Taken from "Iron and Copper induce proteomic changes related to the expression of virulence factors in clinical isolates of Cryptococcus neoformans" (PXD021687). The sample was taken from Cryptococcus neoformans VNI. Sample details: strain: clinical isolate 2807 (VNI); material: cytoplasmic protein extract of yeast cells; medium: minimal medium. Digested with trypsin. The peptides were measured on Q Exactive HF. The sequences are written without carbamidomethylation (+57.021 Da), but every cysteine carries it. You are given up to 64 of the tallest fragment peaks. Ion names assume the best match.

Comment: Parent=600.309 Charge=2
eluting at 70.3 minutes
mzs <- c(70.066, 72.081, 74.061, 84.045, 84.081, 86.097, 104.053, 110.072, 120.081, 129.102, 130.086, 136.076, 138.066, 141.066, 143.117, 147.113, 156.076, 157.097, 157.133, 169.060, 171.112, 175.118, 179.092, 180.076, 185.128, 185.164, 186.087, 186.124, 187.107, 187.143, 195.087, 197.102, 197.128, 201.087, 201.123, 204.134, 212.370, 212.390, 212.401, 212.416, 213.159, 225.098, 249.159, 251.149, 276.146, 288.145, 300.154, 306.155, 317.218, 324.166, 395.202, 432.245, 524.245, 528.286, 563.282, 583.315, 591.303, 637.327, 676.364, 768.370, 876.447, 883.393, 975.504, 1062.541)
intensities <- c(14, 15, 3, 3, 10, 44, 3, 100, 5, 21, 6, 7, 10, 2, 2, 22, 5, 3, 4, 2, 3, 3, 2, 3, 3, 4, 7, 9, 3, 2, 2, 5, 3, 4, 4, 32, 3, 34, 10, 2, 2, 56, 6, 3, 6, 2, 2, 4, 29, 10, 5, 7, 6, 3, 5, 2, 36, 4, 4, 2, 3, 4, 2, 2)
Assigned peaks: {"147.113": "y1 +K", "204.134": "y2 +G", "317.218": "y3 +L", "432.245": "y4 +D", "563.282": "y5 +M", "676.364": "y6 +L", "876.447": "y8 +AE", "975.504": "y9 +V", "1062.541": "y10 +S", "225.098": "b2 +HS", "324.166": "b3 +V", "395.202": "b4 +A", "524.245": "b5 +E", "637.327": "b6 +L", "768.370": "b7 +M", "883.393": "b8 +D", "129.102": "y1-H2O", "130.086": "y1-NH3", "186.124": "y2-H2O", "187.107": "y2-NH3", "306.155": "b3-H2O", "197.102": "a2", "591.303": "precursor-H2O(2+)", "143.117": "int VA-CO", "171.112": "int VA", "201.087": "int AE", "300.154": "int VAE", "72.081": "imm V", "84.045": "imm E-H2O", "84.081": "imm K-NH3", "86.097": "imm L/I", "104.053": "imm M", "110.072": "imm H"}
Leading candidate: HSVAELMDLGK - very high
Calculated mass: 1198.6016 Da
Explained intensity: 74%
Bond coverage: 10 of 10
Neutral mass: 1198.603 Da